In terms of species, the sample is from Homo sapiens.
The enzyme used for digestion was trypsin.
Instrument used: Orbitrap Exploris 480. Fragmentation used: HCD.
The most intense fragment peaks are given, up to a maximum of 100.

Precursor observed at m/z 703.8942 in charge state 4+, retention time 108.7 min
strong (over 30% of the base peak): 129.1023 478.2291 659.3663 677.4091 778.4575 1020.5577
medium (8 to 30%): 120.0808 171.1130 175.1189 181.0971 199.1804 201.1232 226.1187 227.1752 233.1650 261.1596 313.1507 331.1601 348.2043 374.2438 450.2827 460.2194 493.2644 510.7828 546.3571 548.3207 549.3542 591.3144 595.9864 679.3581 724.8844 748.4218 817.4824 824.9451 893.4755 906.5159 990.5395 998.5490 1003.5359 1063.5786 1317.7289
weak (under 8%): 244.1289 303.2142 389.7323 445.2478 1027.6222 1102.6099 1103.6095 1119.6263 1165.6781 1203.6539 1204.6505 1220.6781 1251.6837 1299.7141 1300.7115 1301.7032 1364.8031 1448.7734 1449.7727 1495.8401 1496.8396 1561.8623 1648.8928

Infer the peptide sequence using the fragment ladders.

The precursor is at m/z 703.8942, its charge is 4+, and its neutral mass is 2811.548 Da.

y series, reading in from the C-terminus, initial value water plus a proton (19.018):
y1 175.1189: +156.1011 = R
y2 303.2142: +128.0953 = K
y3 450.2827: +147.0685 = F
y4 549.3542: +99.0715 = V
y5 677.4091: +128.0549 = Q
y6 778.4575: +101.0484 = T
y7 906.5159: +128.0584 = Q
y8 1020.5577: +114.0418 = N
y9 1119.6263: +99.0686 = V
y10 1220.6781: +101.0518 = T
y11 1317.7289: +97.0508 = P
y12 1448.7734: +131.0445 = M
y13 1561.8623: +113.0889 = L/I
y14 1648.8928: +87.0305 = S
Last y ion to MH+: 1163.66 = a gap, not read here

With a proton (1.007) as the starting point, the b ladder from the N-terminus reads:
b(n) 331.1601: +330.1528 = a gap, not read here
b(n) 478.2291: +147.0690 = F
b(n) 591.3144: +113.0853 = L/I
b(n) 817.4824: +226.1680 = maybe L/I + L/I
b(n) 1027.6222: +210.1398 = possibly L/I + P (order not shown)
b(n) 1364.8031: +337.1809 = a gap, not read here
b(n) 1495.8401: +131.0370 = M

Between the cleavages of b 1027.6222 and y 1648.8928, by the precursor mass: 137.05 = H

Reading, N- to C-terminus: (330.1528 Da)FL(226.1680 Da)(210.1398 Da)HSLMPTVNQTQVFKR (unresolved stretches are given as masses). L is written for L/I.

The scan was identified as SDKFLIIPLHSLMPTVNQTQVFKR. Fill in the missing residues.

SDK weighs 330.154, for the gap of 330.1528.
II weighs 226.168, for the gap of 226.1680.
PL weighs 210.137, for the gap of 210.1398.
Peptide mass: 2811.547 Da (calculated).

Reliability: confident
Annotated peaks:
| m/z | ion |
|---|---|
| 120.0808 | imm. F |
| 175.1189 | y1 |
| 199.1804 | int(LI-CO) |
| 201.1232 | int(SL) |
| 227.1752 | int(LI) |
| 233.1650 | int(FL-CO) |
| 244.1289 | int(DK) |
| 261.1596 | int(FL) |
| 303.2142 | y2 |
| 313.1507 | b3-H2O |
| 331.1601 | b3 |
| 348.2043 | int(PLH) |
| 374.2438 | int(FLI) |
| 389.7323 | y6++ |
| 445.2478 | y7-NH3++ |
| 450.2827 | y3 |
| 460.2194 | b4-H2O |
| 478.2291 | b4 |
| 510.7828 | y8++ |
| 548.3207 | int(PLHSL) |
| 549.3542 | y4 |
| 591.3144 | b5 |
| 595.9864 | y15+++ |
| 659.3663 | y11++ |
| 677.4091 | y5 |
| 679.3581 | int(PLHSLM) |
| 724.8844 | y12++ |
| 748.4218 | b13++ |
| 778.4575 | y6 |
| 817.4824 | b7 |
| 824.9451 | y14++ |
| 893.4755 | y15++ |
| 906.5159 | y7 |
| 998.5490 | y17++ |
| 1003.5359 | y8-NH3 |
| 1020.5577 | y8 |
| 1027.6222 | b9 |
| 1102.6099 | y9-NH3 |
| 1103.6095 | y9-NH3 13C |
| 1119.6263 | y9 |
| 1203.6539 | y10-NH3 |
| 1204.6505 | y10-NH3 13C |
| 1220.6781 | y10 |
| 1299.7141 | y11-H2O |
| 1300.7115 | y11-NH3 |
| 1317.7289 | y11 |
| 1364.8031 | b12 |
| 1448.7734 | y12 |
| 1449.7727 | y12 13C |
| 1495.8401 | b13 |
| 1496.8396 | b13 13C |
| 1561.8623 | y13 |
| 1648.8928 | y14 |